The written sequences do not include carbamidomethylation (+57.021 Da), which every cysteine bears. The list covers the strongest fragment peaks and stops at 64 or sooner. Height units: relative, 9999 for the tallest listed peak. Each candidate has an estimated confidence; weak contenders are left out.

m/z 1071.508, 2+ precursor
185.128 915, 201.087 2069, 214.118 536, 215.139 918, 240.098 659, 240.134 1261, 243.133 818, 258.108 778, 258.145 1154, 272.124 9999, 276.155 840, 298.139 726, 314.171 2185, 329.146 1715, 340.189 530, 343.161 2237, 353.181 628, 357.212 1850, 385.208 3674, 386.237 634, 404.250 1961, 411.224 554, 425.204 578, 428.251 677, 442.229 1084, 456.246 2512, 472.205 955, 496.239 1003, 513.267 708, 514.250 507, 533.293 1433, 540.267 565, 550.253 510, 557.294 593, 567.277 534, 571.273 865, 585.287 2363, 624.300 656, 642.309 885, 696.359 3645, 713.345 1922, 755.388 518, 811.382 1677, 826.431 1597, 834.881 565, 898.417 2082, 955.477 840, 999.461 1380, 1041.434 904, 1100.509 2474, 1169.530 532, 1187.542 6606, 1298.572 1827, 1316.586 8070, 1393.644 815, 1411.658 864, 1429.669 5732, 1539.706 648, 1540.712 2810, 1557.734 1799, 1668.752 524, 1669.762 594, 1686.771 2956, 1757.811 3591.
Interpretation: AAEIAEQLESTTSDYEKEK, very strong
Theoretical neutral mass: 2141.0012 Da | Intensity explained: 86% | Protein: 60 kDa heat shock protein, mitochondrial (hspd1, A0A8P4KN40) | Position in protein: 371-389 | Protein's organism: Dicentrarchus labrax | Measured neutral mass: 2141.001 Da
Peak assignments:
276.155: y2 +EK
404.250: y3 +K
533.293: y4 +E
696.359: y5 +Y
811.382: y6 +D
898.417: y7 +S
999.461: y8 +T
1100.509: y9 +T
1187.542: y10 +S
1316.586: y11 +E
1429.669: y12 +L
1557.734: y13 +Q
1686.771: y14 +E
1757.811: y15 +A
272.124: b3 +AAE
385.208: b4 +I
456.246: b5 +A
585.287: b6 +E
713.345: b7 +Q
826.431: b8 +L
955.477: b9 +E
258.145: y2-H2O
386.237: y3-H2O
1169.530: y10-H2O
1298.572: y11-H2O
1411.658: y12-H2O
1539.706: y13-H2O
1540.712: y13-NH3
1668.752: y14-H2O
834.881: y14-H2O 2+
567.277: b6-H2O
357.212: a4
428.251: a5
557.294: a6
185.128: IA internal
201.087: AE internal
215.139: EI-CO internal
240.098: EQ-H2O internal
243.133: EI internal
258.108: EQ internal
314.171: AEI internal
329.146: AEQ internal
442.229: IAEQ internal
550.253: YEKE internal
1669.762: y14-H2O M+1

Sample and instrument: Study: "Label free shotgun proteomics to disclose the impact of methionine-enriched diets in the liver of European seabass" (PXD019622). The sample under study is from Dicentrarchus labrax. Conditions of this sample: material: liver; time: 85 days of feeding. The sample was digested using trypsin. The mass spectrometer was Q Exactive.